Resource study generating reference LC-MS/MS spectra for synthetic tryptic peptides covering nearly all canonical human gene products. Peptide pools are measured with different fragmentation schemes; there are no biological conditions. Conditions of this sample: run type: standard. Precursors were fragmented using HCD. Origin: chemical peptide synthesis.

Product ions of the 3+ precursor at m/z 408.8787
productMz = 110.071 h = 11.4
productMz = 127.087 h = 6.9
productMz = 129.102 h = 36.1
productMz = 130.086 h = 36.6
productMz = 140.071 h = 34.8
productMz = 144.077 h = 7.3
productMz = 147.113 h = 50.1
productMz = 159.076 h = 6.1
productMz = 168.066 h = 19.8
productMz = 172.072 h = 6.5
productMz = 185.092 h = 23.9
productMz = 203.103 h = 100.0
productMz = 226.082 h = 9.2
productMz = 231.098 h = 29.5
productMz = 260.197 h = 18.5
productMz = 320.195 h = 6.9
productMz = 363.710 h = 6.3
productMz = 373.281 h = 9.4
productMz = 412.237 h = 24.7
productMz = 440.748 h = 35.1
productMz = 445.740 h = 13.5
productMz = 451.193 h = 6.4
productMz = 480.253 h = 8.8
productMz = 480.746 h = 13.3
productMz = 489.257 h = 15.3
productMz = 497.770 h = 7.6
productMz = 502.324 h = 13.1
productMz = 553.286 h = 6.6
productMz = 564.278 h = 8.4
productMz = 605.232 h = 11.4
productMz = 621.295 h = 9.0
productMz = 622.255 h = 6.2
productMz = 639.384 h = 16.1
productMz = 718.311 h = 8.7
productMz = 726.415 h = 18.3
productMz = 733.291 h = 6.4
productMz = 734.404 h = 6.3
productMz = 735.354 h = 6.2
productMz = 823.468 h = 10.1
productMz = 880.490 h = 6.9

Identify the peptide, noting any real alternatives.
TENGPSHELLK
Est. probability: 0.99
Could also be: nothing close

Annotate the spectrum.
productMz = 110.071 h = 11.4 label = imm. H
productMz = 127.087 h = 6.9 label = ?
productMz = 129.102 h = 36.1 label = y1-H2O+
productMz = 130.086 h = 36.6 label = y1-NH3+
productMz = 140.071 h = 34.8 label = ?
productMz = 144.077 h = 7.3 label = internal NG-CO
productMz = 147.113 h = 50.1 label = y1+
productMz = 159.076 h = 6.1 label = ?
productMz = 168.066 h = 19.8 label = ?
productMz = 172.072 h = 6.5 label = internal NG
productMz = 185.092 h = 23.9 label = internal PS
productMz = 203.103 h = 100.0 label = a2+
productMz = 226.082 h = 9.2 label = ?
productMz = 231.098 h = 29.5 label = b2+
productMz = 260.197 h = 18.5 label = y2+
productMz = 320.195 h = 6.9 label = y5++
productMz = 363.710 h = 6.3 label = y6++
productMz = 373.281 h = 9.4 label = y3+
productMz = 412.237 h = 24.7 label = y7++
productMz = 440.748 h = 35.1 label = y8++
productMz = 445.740 h = 13.5 label = ?
productMz = 451.193 h = 6.4 label = internal PSHE
productMz = 480.253 h = 8.8 label = ?
productMz = 480.746 h = 13.3 label = ?
productMz = 489.257 h = 15.3 label = y9-NH3++
productMz = 497.770 h = 7.6 label = y9++
productMz = 502.324 h = 13.1 label = y4+
productMz = 553.286 h = 6.6 label = y10-H2O++
productMz = 564.278 h = 8.4 label = internal PSHEL
productMz = 605.232 h = 11.4 label = ?
productMz = 621.295 h = 9.0 label = ?
productMz = 622.255 h = 6.2 label = ?
productMz = 639.384 h = 16.1 label = y5+
productMz = 718.311 h = 8.7 label = ?
productMz = 726.415 h = 18.3 label = y6+
productMz = 733.291 h = 6.4 label = ?
productMz = 734.404 h = 6.3 label = ?
productMz = 735.354 h = 6.2 label = ?
productMz = 823.468 h = 10.1 label = y7+
productMz = 880.490 h = 6.9 label = y8+